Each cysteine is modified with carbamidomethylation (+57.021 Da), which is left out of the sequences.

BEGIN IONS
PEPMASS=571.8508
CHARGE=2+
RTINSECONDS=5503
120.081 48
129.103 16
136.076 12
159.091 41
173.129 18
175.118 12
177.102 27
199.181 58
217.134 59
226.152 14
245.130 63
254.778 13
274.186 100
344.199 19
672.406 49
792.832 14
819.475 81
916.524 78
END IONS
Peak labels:
175.118 y1 +R
274.186 y2 +V
672.406 y6
819.475 y7 +F
916.524 y8 +P
199.181 a2
217.134 PF-28 internal
245.130 PF internal
344.199 PFV internal
120.081 imm(F)
Call: LIPFVALDVR (confident, 99%)
Formula: C55H91N13O13
Monoisotopic mass: 1141.6859 Da
Precursor mass error: +1.0 ppm
Matched intensity: 78%
From protein: RCK N-terminal domain-containing protein (LOC101246664, A0A3Q7EKS0)
Organism: Solanum lycopersicum

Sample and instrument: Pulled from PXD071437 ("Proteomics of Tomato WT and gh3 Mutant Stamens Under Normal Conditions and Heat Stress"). Sample from Solanum lycopersicum. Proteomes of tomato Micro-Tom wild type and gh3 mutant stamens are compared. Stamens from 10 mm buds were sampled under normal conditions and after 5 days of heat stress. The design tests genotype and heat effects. enzyme=trypsin. The instrument was Q Exactive.